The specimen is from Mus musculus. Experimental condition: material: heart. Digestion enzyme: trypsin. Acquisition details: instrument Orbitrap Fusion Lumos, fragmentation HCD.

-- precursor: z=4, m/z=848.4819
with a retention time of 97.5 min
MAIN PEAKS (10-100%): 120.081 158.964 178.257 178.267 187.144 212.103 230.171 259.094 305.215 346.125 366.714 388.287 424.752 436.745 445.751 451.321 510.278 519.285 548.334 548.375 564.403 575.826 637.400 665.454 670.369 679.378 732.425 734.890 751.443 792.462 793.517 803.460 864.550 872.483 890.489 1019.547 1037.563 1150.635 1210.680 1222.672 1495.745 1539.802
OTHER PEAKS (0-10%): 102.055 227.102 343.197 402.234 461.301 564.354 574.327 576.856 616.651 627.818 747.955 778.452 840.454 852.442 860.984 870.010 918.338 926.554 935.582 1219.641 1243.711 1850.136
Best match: TLQILRENLEEEAIIMK(tmtpro)DVPNWK(tmtpro) (0.99)
PTMs: a TMTpro tag on K17 and a TMTpro tag on K23
Formula: C140[13C]14H254N34[15N]4O44S
Calculated monoisotopic mass: 3389.8878 Da
Mass error: +3.2 ppm
Explained intensity: 33%
Bonds covered: 12 of 22
Source protein: NADH dehydrogenase [ubiquinone] 1 alpha subcomplex subunit 13 (Ndufa13, Q9ERS2)
Location: 83-105
Peak labels: 451.321 y1 +K(tmtpro), 637.400 y2 +W, 751.443 y3 +N, 424.752 y4^2 +P, 747.955 y7^2 +K(tmtpro)DV, 870.010 y9^2 +IM, 926.554 y10^2 +I, 343.197 b3 +TLQ, 1210.680 b10, 670.369 b11^2 +E, 734.890 b12^2 +E, 1539.802 b13 +A, 1222.672 b18^2, 187.144 a2, 679.378 int MK(tmtpro)D, 792.462 int IMK(tmtpro)D, 102.055 immonium E, 305.215 tag ion